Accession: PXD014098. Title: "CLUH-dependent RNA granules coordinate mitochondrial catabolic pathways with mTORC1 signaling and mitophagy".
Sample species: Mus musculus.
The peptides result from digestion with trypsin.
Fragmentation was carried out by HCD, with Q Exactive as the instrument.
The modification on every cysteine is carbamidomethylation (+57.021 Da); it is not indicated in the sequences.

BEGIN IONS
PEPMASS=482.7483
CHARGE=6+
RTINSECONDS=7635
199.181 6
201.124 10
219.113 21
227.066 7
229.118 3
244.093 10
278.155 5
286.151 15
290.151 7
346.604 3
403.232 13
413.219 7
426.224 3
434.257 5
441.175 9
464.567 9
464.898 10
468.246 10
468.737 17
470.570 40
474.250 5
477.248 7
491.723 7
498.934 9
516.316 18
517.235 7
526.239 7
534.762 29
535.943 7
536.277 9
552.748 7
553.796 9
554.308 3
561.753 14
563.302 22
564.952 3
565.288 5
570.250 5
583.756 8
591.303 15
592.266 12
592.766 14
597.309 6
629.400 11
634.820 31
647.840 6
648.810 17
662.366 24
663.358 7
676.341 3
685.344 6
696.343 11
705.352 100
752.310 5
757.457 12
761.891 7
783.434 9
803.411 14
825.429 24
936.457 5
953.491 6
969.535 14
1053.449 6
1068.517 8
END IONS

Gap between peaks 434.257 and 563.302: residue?
Gap 129.045: glutamate (E), residue mass 129.043.

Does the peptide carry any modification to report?
Modifications to report: none.

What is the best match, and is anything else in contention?
LLRFQSSHHSTDITSLDQYVERMK (0.99)

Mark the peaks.
278.155 is y2 | 434.257 is y3 | 563.302 is y4 | 662.366 is y5 | 825.429 is y6 | 413.219 is y6²⁺ | 953.491 is y7 | 477.248 is y7²⁺ | 1068.517 is y8 | 534.762 is y8²⁺ | 591.303 is y9²⁺ | 634.820 is y10²⁺ | 685.344 is y11²⁺ | 969.535 is b8 | 553.796 is b9²⁺ | 597.309 is b10²⁺ | 647.840 is b11²⁺ | 705.352 is b12²⁺ | 470.570 is b12³⁺ | 761.891 is b13²⁺ | 936.457 is y7-NH3 | 468.246 is y7-H2O²⁺ | 468.737 is y7-NH3²⁺ | 676.341 is y11-H2O²⁺ | 696.343 is b12-H2O²⁺ | 803.411 is b14-H2O²⁺ | 199.181 is a2 | 201.124 is int. SL | 229.118 is int. DI | 244.093 is int. DQ | 286.151 is int. ER | 441.175 is int. HSTD

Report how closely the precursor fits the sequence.
+2.3 ppm, based on a calculated m/z of 482.7472.

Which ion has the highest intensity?
m/z 705.352 = b12²⁺; the first 12 residues (LLRFQSSHHSTD), charge 2+.

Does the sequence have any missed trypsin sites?
2 left uncut: after R3 and R22.

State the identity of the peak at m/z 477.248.
m/z 477.248 corresponds to y7²⁺, i.e. the last 7 residues (QYVERMK), charge 2+.